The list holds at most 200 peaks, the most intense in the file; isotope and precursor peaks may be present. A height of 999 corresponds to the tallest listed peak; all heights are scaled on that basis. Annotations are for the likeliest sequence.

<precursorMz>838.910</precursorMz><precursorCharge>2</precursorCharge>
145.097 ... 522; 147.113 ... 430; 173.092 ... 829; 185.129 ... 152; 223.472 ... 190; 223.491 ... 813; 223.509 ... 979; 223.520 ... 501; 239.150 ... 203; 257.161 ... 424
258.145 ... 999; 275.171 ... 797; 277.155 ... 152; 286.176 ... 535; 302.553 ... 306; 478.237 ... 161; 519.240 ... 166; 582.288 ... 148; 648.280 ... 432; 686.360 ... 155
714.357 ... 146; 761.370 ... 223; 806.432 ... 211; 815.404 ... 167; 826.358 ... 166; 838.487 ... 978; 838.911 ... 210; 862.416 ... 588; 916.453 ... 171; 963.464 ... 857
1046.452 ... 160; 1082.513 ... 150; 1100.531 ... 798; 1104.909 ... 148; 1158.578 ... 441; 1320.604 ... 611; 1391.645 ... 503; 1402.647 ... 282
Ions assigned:
mz,ion
145.097,a2
147.113,y1
173.092,b2
185.129,internal AL
257.161,y2-H2O
258.145,y2-NH3
275.171,y2
286.176,b3
519.240,y4
648.280,y5
686.360,a7
714.357,b7
761.370,y6
815.404,b8
838.911,p++
862.416,y7
916.453,b9
963.464,y8
1082.513,y9-H2O
1100.531,y9
1158.578,b11
1320.604,y11
1391.645,y12
1402.647,b13
Peptide call: TALAGYHTTIEEDQK
Confidence: 0.99
Modifications: none; Formula: C72H113N19O27; Monoisotopic mass: 1675.8053 Da; Matched intensity: 67%; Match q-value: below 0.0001; Source protein: [fructose-bisphosphate aldolase]-lysine N-methyltransferase (KK1_041335, A0A151R4K2); Residues: 408-422; Species: Cajanus cajan

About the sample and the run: Taxonomy: Cajanus cajan. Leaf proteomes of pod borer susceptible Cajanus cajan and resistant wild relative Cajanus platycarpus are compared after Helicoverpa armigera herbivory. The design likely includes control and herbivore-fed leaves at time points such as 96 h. The sample: material: leaf. Proteolytic enzyme: trypsin. Tandem mass spectra were obtained on Q Exactive HF.